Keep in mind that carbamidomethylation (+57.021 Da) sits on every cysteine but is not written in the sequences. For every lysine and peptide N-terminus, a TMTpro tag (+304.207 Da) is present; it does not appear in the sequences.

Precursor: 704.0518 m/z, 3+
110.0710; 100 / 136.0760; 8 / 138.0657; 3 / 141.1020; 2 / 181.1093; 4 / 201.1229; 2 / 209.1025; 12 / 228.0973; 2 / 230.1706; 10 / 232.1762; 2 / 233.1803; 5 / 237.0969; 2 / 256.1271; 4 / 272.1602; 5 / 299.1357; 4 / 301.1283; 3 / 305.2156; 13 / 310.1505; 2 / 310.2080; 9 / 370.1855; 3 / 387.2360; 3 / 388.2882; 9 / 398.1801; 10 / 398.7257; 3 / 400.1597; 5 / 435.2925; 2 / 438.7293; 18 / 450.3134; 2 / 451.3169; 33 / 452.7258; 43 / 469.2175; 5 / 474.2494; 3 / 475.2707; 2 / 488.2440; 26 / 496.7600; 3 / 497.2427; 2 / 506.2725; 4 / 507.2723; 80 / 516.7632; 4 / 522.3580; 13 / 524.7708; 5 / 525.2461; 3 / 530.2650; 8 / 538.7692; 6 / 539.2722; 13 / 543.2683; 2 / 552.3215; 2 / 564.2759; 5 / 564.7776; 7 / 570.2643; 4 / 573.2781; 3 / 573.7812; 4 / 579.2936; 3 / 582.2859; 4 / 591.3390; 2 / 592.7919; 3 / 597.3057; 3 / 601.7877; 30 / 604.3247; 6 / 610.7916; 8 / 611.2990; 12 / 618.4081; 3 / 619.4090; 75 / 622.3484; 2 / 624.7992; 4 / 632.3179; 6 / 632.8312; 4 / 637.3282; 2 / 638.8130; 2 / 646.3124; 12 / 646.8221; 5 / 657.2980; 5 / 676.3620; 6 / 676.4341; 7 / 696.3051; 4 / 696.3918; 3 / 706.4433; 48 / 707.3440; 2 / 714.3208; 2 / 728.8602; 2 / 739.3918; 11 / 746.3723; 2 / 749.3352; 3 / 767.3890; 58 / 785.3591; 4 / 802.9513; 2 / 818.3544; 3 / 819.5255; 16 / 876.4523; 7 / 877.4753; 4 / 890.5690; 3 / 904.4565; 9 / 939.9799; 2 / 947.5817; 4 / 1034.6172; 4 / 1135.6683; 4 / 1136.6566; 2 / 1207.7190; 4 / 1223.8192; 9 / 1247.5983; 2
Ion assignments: 451.3169 (y1 +K); 522.3580 (y2 +A); 619.4090 (y3 +P); 310.2080 (y3(2+)); 706.4433 (y4 +S); 819.5255 (y5 +L); 890.5690 (y6 +A); 947.5817 (y7 +G); 1034.6172 (y8 +S); 1135.6683 (y9 +T); 507.2723 (b2 +SD); 604.3247 (b3 +P); 767.3890 (b4 +Y); 904.4565 (b5 +H); 452.7258 (b5(2+)); 488.2440 (b6(2+) +A); 538.7692 (b7(2+) +T); 582.2859 (b8(2+) +S); 610.7916 (b9(2+) +G); 646.3124 (b10(2+) +A); 746.3723 (b12(2+) +LS); 573.2781 (b8-H2O(2+)); 601.7877 (b9-H2O(2+)); 739.3918 (a4); 876.4523 (a5); 181.1093 (internal-HA-CO); 201.1229 (internal-LS); 209.1025 (internal-HA); 256.1271 (internal-SPA); 272.1602 (internal-ALS); 301.1283 (internal-YH); 310.1505 (internal-HAT); 398.1801 (internal-PYH); 469.2175 (internal-PYHA); 570.2643 (internal-PYHAT); 657.2980 (internal-PYHATS); 110.0710 (imm. H); 136.0760 (imm. Y); 305.2156 (whole tag); 573.7812 (b8-H2O(2+) iso1); 611.2990 (b9(2+) iso1)
Rank 1: SDPYHATSGALSPAK, 99%
Modifications: only the fixed ones | Calculated mass: 2109.1352 Da | Error: -0.8 ppm | Backbone bonds with an ion: 13 of 14 | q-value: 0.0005 | Species: Homo sapiens | Precursor neutral mass: 2109.134 Da | Stretches of unproven order: S1-D2

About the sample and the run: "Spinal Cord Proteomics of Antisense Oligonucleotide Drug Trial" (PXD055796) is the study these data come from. The sample originates from Homo sapiens. The protease here was trypsin. Measured on Orbitrap Astral (HCD).